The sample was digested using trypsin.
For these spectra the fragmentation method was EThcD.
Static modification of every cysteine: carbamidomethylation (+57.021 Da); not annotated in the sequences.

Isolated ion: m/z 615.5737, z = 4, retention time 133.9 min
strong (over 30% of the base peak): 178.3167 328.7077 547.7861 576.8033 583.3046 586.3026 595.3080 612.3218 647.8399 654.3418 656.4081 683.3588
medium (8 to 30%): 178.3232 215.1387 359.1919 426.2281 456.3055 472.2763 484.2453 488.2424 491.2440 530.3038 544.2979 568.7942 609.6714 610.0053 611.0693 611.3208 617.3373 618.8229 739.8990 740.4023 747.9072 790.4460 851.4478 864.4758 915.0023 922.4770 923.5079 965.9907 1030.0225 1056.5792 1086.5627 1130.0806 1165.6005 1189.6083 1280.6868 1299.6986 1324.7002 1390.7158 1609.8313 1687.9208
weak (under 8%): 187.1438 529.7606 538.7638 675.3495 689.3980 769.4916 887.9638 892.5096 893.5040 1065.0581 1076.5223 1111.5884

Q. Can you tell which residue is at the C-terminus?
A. K, that is, lysine.

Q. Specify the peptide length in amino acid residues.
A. Length: 24 residues.

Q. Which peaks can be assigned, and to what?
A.
576.8033: y11(2+)
612.3218: y12(2+) +A
647.8399: y13(2+) +A
683.3588: y14(2+) +A
739.8990: y15(2+) +L
1609.8313: y16 +M
530.3038: z5
617.3373: z6 +S
851.4478: z8 +HP
426.2281: z8(2+)
568.7942: z11(2+) +GLD
675.3495: z14(2+) +AAA
491.2440: b9(2+)
547.7861: b10(2+) +L
1165.6005: b11 +A
583.3046: b11(2+)
618.8229: b12(2+) +A
654.3418: b13(2+) +A
1111.5884: c10
1324.7002: c13 +AAA
747.9072: c15(2+) +GL
922.4770: c18(2+) +DHP
965.9907: c19(2+) +S
1030.0225: c20(2+) +Q
1086.5627: c21(2+) +L
1130.0806: c22(2+) +S
611.0693: precursor-H2O(4+)
611.3208: precursor-NH3(4+)
740.4023: y15(2+) iso1

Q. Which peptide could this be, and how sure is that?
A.
1) NTLHALAEMLAAAGLDHPSQLSAK (0.99)
Probably co-isolated: TLPAFAATDSTLPSALLR, 3+, precursor 615.68. Ions: b2 215.1387, y6 656.4081, y7 769.4916, b11 1076.5223, b12 1189.6083